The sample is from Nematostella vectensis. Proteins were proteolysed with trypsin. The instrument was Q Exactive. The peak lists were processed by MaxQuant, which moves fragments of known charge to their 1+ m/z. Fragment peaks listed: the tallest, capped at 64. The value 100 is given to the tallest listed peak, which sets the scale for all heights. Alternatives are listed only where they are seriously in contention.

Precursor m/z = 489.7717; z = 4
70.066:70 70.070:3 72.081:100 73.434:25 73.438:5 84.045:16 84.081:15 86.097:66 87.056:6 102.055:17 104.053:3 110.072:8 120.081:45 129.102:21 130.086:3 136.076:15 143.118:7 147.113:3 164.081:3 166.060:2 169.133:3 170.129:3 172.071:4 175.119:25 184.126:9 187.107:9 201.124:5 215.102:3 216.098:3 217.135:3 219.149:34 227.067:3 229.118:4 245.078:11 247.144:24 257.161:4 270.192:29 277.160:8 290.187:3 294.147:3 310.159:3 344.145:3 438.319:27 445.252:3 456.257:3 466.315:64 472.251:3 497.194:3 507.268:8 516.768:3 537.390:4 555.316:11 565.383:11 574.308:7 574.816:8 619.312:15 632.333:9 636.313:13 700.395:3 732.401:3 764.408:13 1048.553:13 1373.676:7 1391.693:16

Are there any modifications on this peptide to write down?
No modification to report.

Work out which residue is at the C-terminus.
It is arginine (R).

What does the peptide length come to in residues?
It contains 17 residues.

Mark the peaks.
{"175.119": "y1 +R", "507.268": "y4 +AFN", "636.313": "y5 +E", "764.408": "y6 +K", "1048.553": "y9 +NGI", "574.308": "y10^2 +V", "1391.693": "y12 +ED", "270.192": "b2 +RL", "184.126": "b3^2 +P", "466.315": "b4 +V", "565.383": "b5 +V", "1373.676": "y12-18", "438.319": "a4", "537.390": "a5", "172.071": "internal NG", "187.107": "internal DV-28", "201.124": "internal VE-28", "215.102": "internal DV", "227.067": "internal ED-18", "229.118": "internal VE", "245.078": "internal ED", "344.145": "internal VED", "70.066": "Imm-P", "72.081": "Imm-V", "84.045": "Imm-E-18", "84.081": "Imm-K-17", "86.097": "Imm-L/I", "87.056": "Imm-N", "102.055": "Imm-E", "120.081": "Imm-F"}

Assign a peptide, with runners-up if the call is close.
RLPVVEDVNGIKEAFNR
Certainty: very high
Lower-ranked matches: none